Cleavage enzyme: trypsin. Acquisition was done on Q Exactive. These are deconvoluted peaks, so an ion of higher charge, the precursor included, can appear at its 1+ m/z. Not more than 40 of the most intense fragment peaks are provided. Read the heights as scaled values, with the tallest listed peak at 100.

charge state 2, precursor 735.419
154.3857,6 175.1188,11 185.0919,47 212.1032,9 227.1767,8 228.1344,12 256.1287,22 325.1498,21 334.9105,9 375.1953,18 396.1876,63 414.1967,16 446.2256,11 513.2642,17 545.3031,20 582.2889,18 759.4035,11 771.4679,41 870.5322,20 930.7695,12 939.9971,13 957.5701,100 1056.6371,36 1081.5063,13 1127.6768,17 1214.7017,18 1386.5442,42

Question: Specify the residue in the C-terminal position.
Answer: Arginine, written R.

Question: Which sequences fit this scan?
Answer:
- (ac)-AAASAVSVLLVAAER - 0.99

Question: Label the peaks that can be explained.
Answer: 175.1188 (y_1), 185.0919 (b_2), 227.1767 (int LL), 228.1344 (a_3), 256.1287 (b_3), 325.1498 (b_4-H2O), 375.1953 (y_3), 396.1876 (b_5-H2O), 414.1967 (b_5), 513.2642 (b_6), 545.3031 (y_5), 582.2889 (b_7-H2O), 771.4679 (y_7), 870.5322 (y_8), 957.5701 (y_9), 1056.6371 (y_10), 1127.6768 (y_11), 1214.7017 (y_12)

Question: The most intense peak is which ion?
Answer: Ion y_9 is the peak at m/z 957.5701: the last 9 residues (SVLLVAAER), charge 1+.

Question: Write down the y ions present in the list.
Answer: y1, y3, y5, y7, y8, y9, y10, y11 and y12.

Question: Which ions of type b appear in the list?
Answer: b2, b3, b5 and b6.

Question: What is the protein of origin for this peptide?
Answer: Methylcrotonoyl-CoA carboxylase subunit alpha, mitochondrial (MCCC1, Q96RQ3), residues 2 to 16.